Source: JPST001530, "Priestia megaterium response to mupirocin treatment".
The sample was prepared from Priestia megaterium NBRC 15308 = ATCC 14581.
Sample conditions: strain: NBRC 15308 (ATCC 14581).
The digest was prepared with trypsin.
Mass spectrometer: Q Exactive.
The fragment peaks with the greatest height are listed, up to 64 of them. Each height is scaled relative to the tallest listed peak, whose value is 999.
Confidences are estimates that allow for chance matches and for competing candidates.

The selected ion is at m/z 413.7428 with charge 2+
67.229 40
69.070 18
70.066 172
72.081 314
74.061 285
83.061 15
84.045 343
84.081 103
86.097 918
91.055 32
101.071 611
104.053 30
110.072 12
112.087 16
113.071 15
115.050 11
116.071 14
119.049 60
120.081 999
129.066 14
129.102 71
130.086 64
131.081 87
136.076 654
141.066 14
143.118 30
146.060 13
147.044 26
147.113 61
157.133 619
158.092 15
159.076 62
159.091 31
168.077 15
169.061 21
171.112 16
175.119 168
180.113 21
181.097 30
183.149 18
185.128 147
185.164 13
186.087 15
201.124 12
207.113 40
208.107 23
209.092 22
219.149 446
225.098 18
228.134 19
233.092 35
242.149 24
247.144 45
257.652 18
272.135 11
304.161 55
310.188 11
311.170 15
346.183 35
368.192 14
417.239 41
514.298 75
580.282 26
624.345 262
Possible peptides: {"ALQPIER": 0.95}
Formula: C36H63N11O11 | Calculated mass: 825.4709 Da | Mass error: +0.2 ppm | Intensity explained: 46% | Bonds covered: 4 of 6 | Measured neutral mass: 825.471 Da | Residues whose order the peaks leave open: A1-L2, P4-I5
Identified fragments:
* 86.097 = immonium L/I
* 157.133 = a2
* 101.071 = immonium Q
* 84.045 = immonium E-H2O
* 624.345 = y5-H2O
* 70.066 = immonium P
* 175.119 = y1
* 185.128 = b2
* 514.298 = y4
* 304.161 = y2
* 257.652 = y4²⁺
* 112.087 = immonium R-NH3
* 158.092 = y1-NH3